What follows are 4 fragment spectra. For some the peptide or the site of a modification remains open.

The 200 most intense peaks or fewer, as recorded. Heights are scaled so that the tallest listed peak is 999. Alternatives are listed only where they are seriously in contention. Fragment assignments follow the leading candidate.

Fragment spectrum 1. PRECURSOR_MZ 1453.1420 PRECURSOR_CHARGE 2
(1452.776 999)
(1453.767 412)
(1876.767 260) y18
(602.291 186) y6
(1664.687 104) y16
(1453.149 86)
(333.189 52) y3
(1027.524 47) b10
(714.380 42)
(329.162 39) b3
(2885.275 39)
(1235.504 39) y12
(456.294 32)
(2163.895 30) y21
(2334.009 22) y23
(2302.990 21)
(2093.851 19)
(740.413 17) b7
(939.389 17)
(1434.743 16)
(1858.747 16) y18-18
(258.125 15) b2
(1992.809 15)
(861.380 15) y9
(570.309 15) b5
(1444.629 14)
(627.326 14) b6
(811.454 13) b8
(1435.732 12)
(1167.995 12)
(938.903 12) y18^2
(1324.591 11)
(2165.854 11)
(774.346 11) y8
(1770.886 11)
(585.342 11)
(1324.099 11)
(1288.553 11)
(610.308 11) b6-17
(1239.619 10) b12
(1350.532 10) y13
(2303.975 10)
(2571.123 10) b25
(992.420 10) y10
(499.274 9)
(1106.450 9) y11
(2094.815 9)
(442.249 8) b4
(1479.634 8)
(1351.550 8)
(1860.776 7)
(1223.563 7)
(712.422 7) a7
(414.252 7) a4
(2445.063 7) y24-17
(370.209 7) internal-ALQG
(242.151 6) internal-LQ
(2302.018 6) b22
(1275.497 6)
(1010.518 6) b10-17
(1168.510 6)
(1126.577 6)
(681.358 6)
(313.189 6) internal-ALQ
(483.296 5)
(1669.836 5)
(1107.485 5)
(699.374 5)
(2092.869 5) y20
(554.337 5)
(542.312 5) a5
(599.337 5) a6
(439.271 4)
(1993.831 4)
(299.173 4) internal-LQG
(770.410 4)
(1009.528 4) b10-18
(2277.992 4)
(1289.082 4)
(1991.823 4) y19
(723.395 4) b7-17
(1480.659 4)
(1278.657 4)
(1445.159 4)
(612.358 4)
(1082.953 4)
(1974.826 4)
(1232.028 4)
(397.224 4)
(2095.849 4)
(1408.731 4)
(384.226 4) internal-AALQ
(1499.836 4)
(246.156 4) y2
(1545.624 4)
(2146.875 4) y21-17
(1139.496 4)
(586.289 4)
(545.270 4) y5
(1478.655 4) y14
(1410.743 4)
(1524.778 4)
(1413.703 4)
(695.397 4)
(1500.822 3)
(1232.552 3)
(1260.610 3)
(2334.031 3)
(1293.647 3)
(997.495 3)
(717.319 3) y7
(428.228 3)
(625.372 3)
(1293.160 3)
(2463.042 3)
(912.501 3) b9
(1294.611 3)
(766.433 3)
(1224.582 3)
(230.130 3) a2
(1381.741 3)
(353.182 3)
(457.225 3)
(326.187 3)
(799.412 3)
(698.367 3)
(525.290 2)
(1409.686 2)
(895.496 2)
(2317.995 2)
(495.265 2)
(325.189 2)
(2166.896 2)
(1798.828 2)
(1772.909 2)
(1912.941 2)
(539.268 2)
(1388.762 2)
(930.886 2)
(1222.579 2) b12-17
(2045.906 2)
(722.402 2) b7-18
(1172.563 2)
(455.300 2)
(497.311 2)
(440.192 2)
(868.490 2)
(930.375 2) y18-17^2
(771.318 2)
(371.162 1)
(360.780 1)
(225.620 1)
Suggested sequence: WAALQGLATDPDGEKDENMSGDGPDSAR via the M+2 peak 99%
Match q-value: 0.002
Source protein: DUF177 domain-containing protein (SRIMR7_11270, A0ABY3YZK4)
Location: 168-195
Residues whose order the peaks leave open: W1-A2, P11-D12, G13-E14, P24-D25, A27-R28

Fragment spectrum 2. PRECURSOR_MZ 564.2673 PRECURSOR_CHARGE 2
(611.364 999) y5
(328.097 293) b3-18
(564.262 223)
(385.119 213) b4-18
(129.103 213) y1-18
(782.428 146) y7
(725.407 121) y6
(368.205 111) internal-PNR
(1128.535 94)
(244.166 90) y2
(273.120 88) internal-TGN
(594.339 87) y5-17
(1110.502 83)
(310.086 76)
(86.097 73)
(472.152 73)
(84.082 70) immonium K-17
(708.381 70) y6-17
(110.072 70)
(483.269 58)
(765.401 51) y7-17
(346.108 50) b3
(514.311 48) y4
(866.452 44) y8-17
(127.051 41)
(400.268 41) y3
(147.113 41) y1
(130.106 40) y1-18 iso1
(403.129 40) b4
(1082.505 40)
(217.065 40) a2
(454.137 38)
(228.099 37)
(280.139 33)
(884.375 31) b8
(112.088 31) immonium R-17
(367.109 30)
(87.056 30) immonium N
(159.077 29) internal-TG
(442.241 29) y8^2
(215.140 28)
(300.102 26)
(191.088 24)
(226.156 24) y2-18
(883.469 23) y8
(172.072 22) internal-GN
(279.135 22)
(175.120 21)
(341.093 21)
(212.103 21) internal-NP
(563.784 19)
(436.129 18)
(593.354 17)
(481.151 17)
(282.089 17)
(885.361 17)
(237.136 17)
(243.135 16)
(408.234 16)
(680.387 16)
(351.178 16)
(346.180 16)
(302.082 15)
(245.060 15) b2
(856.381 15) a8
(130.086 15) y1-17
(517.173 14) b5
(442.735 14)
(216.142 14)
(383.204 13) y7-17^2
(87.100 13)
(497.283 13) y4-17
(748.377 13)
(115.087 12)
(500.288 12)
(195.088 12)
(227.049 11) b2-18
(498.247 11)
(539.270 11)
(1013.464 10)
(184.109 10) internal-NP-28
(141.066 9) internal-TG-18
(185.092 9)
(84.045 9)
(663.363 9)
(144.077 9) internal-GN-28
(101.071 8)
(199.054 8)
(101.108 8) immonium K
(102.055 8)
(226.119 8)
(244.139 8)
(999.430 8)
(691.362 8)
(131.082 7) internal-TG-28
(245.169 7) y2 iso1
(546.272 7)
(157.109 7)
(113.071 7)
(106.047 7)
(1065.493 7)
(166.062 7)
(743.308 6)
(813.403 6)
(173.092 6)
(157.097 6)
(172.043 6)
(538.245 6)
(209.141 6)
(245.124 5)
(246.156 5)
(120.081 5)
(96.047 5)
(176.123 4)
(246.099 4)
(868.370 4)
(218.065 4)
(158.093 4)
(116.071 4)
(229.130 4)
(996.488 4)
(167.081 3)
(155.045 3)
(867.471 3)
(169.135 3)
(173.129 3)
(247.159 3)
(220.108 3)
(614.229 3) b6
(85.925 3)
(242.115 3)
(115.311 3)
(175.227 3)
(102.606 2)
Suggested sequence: C(pyrocam)TTGNPNRPK 75% / none of these 25%

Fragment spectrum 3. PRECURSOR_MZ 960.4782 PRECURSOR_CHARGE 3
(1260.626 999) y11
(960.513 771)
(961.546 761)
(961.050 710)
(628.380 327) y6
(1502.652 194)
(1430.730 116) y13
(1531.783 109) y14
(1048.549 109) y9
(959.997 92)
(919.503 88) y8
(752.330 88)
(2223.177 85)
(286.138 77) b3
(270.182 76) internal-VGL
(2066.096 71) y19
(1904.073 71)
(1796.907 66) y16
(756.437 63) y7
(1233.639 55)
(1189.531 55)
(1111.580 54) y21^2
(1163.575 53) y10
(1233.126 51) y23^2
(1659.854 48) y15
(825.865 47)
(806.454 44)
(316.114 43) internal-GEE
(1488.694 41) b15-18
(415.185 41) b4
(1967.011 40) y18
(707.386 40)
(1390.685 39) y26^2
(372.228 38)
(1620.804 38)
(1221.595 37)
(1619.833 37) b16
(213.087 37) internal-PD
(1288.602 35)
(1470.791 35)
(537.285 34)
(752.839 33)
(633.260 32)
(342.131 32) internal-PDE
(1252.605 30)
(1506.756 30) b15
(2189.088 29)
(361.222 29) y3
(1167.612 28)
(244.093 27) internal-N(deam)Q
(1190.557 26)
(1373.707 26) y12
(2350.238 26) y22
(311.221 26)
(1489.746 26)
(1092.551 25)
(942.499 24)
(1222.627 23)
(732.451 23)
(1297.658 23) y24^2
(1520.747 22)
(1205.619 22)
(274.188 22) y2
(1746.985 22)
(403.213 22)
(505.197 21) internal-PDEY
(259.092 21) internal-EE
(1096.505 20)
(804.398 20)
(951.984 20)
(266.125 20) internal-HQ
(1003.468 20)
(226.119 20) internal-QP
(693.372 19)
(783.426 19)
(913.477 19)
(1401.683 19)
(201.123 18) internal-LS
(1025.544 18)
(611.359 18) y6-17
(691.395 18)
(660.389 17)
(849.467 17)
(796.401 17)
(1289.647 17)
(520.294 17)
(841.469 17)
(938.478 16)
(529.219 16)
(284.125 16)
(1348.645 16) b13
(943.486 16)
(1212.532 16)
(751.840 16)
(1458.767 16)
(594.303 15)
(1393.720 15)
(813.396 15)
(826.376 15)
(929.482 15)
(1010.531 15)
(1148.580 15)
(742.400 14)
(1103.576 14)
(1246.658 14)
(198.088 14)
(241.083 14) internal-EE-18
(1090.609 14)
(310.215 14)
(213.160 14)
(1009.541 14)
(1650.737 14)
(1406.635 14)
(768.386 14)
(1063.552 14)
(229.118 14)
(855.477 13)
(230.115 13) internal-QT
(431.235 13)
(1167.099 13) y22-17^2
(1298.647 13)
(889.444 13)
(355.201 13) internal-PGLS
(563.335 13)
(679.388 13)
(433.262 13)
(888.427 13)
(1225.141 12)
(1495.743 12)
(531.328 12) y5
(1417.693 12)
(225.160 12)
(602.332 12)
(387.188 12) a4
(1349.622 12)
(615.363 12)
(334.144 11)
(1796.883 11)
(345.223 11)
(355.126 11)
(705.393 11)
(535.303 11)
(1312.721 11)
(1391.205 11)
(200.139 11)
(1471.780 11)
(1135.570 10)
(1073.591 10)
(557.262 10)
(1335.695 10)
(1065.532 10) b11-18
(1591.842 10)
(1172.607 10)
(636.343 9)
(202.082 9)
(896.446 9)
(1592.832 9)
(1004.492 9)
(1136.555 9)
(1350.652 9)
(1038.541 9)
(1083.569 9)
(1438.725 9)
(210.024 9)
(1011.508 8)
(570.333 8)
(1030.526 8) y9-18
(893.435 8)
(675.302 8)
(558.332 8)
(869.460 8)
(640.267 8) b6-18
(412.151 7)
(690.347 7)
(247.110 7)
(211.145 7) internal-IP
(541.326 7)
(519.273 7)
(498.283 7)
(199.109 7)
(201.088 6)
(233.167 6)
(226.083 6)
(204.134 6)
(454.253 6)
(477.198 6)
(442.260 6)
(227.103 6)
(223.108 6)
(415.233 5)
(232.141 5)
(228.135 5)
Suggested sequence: VGEEN(deam)QGVVGLHQTGIPDEYQPGLSVR 55% / VGEENQ(deam)GVVGLHQTGIPDEYQPGLSVR 40%
Source protein: Major membrane protein I (mmpI3, A0ABY3YTV6)
Location: 408-434

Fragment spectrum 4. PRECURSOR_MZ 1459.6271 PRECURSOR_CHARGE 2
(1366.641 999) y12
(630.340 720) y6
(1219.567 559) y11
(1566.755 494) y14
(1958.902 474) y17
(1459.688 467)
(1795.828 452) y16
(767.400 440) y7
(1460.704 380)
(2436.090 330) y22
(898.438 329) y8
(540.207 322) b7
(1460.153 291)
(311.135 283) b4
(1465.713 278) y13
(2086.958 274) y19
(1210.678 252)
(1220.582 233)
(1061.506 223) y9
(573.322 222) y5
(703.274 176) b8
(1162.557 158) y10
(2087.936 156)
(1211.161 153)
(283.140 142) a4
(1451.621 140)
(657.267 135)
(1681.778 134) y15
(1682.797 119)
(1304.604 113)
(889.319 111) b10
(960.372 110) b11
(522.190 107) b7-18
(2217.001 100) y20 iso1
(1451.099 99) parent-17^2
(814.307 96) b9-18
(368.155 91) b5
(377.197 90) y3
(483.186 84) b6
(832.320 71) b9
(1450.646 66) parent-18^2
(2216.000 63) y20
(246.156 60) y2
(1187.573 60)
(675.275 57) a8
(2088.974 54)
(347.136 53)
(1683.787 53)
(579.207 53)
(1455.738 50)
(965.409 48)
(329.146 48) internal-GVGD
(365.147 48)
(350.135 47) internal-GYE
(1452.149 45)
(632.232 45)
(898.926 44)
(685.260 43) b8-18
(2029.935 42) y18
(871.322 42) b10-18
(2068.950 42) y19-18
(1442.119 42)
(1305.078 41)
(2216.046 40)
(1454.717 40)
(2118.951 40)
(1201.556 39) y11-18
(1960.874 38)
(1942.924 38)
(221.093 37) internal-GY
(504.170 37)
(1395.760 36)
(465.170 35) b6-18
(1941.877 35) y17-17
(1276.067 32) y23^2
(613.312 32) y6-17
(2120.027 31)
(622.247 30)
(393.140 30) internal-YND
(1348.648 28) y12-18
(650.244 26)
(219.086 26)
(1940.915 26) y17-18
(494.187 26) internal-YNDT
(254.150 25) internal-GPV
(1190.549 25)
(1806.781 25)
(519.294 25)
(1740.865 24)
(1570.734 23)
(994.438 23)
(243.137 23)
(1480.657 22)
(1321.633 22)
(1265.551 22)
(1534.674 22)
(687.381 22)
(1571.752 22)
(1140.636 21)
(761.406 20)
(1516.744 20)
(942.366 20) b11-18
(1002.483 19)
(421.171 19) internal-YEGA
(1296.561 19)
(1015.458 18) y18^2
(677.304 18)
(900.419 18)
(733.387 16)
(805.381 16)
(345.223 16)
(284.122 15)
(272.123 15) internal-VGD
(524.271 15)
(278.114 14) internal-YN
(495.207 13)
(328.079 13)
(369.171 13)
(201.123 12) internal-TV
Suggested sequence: GN(-nh3)GVGDGYEGAYNDTVFGTYMHGPVMAR 70% / none of these 30%

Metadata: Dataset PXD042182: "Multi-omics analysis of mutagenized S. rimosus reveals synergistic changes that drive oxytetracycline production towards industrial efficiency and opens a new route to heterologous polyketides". The sample is from Streptomyces rimosus subsp. rimosus. Protein digestion was performed with trypsin. The instrument used was Q Exactive HF. The peak lists were processed by MaxQuant, which moves fragments of known charge to their 1+ m/z.